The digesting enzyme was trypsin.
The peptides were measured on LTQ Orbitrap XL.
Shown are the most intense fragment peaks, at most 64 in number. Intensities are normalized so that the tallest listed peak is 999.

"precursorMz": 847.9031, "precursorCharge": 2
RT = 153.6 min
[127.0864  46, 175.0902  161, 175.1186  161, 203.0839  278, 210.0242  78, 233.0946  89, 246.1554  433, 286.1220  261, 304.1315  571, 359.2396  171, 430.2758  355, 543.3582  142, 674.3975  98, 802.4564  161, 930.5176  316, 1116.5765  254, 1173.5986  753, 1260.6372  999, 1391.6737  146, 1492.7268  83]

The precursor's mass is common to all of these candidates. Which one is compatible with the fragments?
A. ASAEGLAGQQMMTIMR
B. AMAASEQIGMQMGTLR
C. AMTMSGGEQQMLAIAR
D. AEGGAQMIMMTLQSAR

C

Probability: 99%
Peak assignments:
- 175.12: y1
- 246.16: y2
- 359.24: y3
- 430.28: y4
- 543.36: y5
- 674.40: y6
- 802.46: y7
- 930.52: y8
- 1116.58: y10
- 1173.60: y11
- 1260.64: y12
- 1391.67: y13
- 1492.73: y14
- 203.08: b2
- 304.13: b3
- 286.12: b3-H2O
- 175.09: a2
- 233.09: int MT